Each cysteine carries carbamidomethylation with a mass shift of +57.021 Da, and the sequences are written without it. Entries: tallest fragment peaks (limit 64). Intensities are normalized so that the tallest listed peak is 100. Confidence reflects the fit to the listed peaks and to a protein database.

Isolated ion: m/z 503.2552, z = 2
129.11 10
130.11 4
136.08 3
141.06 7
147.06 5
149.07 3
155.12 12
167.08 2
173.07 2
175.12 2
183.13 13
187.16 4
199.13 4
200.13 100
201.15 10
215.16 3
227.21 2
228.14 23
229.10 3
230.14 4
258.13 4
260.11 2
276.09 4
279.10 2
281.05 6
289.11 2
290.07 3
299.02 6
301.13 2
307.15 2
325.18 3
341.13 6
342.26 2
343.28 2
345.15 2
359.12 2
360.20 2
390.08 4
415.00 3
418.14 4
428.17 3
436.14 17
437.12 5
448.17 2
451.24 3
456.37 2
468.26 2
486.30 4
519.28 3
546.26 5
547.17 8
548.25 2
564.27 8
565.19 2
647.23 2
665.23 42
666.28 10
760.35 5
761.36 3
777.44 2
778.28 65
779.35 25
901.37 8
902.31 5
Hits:
1. NIITQCEK: 99%
PTMs: only the fixed ones | Molecular formula: C41H72N12O15S | Calculated mass: 1004.4961 Da | Precursor error: -0.2 ppm | Explained intensity: 69% | Bonds covered: 6 of 7 | Measured neutral mass: 1004.496 Da | Order not shown by the fragments: N1-I2
Peak labels: a2 at 200.13, y6 at 778.28, y5 at 665.23, y6 iso1 at 779.35, b2 at 228.14, y3 at 436.14, y1-H2O at 129.11, y5 iso1 at 666.28, y4-NH3 at 547.17, y4 at 564.27, b3 at 341.13, y4-H2O at 546.26, y3 iso1 at 437.12, y6-H2O at 760.35, y1 at 147.06, y3-H2O at 418.14, y2 at 276.09, y2-H2O at 258.13, y4 iso1 at 565.19, y5-H2O at 647.23, y4-NH3 iso1 at 548.25

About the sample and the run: Taxonomy: Plasmodium berghei anka. Sample details: strain: ANKA. Fragment m/z values are accurate only to about 0.5.